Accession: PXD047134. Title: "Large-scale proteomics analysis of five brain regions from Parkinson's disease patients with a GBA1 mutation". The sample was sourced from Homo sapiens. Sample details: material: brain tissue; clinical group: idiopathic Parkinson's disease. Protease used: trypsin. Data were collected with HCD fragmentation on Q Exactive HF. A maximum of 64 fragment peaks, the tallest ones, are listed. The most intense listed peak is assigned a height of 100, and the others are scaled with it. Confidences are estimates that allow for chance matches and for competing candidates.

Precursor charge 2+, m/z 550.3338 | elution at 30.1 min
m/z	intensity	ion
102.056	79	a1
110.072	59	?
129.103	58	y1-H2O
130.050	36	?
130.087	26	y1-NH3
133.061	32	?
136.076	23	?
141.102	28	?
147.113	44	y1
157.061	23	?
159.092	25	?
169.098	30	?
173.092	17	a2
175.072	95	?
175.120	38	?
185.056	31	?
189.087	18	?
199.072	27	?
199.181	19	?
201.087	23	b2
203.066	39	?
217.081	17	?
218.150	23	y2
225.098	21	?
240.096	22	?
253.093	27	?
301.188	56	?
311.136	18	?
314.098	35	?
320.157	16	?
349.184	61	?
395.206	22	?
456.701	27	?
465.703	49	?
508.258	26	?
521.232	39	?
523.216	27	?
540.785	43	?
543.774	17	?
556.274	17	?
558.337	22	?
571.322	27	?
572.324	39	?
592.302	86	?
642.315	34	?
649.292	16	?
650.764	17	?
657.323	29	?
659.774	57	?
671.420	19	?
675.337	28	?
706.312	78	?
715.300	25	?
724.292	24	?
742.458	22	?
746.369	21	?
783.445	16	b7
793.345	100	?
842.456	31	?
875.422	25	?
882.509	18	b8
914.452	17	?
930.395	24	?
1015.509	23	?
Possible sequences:
#1 EARGQLKVAK (75%)
Measured neutral mass: 1098.653 Da
Further peaks fit a co-eluting peptide: DSESWDHSGGAGDSSR, charge 3, m/z 550.55; its peaks: y1 at 175.120, b2 at 203.066, y3 at 349.184, y5 at 521.232, y7 at 649.292, y8 at 706.312, y9 at 793.345